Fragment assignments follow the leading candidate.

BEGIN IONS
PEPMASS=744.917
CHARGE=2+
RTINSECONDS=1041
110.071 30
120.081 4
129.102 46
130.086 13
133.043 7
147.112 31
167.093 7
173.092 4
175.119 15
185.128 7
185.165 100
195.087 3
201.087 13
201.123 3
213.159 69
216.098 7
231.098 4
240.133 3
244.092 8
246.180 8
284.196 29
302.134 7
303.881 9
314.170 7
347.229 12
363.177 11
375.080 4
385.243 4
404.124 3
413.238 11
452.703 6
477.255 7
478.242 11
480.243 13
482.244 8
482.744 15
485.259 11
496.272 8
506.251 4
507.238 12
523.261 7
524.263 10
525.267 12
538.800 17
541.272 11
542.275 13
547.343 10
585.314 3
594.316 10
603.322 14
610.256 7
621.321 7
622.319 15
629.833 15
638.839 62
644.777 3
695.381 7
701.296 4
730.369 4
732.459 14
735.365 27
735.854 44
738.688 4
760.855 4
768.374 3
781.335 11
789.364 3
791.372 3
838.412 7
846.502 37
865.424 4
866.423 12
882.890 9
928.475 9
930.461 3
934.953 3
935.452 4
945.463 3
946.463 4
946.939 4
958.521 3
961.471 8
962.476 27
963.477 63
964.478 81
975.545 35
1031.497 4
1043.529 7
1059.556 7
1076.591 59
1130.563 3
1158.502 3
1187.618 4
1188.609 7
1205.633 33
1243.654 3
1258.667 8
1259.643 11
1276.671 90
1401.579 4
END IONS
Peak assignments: 147.112 is y1, 246.180 is y2, 347.229 is y3, 547.343 is y5, 732.459 is y7, 846.502 is y8, 975.545 is y9, 1076.591 is y10, 538.800 is y10(2+), 1205.633 is y11, 603.322 is y11(2+), 1276.671 is y12, 638.839 is y12(2+), 695.381 is y13(2+), 213.159 is b2, 284.196 is b3, 413.238 is b4, 1043.529 is b10, 1243.654 is b12, 129.102 is y1-H2O, 130.086 is y1-NH3, 958.521 is y9-NH3, 1059.556 is y10-NH3, 1187.618 is y11-H2O, 1188.609 is y11-NH3, 594.316 is y11-H2O(2+), 1258.667 is y12-H2O, 1259.643 is y12-NH3, 629.833 is y12-H2O(2+), 496.272 is b5-H2O, 185.165 is a2, 385.243 is a4, 173.092 is internal AE-CO, 185.128 is internal IA, 201.087 is internal AE, 201.123 is internal TV, 216.098 is internal EN-CO, 231.098 is internal ET, 244.092 is internal EN, 302.134 is internal AET, 314.170 is internal IAE
Assignment: VIAETENGKTVTVK
Posterior probability: 99%
Modified residues: none
Theoretical neutral mass: 1487.8195 Da
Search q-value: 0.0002
Source protein: Myosin-6 (MYH6, P13533)
Residues whose order the peaks leave open: G8-K9

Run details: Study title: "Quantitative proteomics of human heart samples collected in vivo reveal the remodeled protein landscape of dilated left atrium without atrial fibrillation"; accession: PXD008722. Sample species: Homo sapiens. Recorded for this sample: material: right atrium biopsy; clinical group: mitral valve regurgitation; fraction: 12. Cleaved with trypsin. The spectra come from Q Exactive, and fragmentation was by HCD.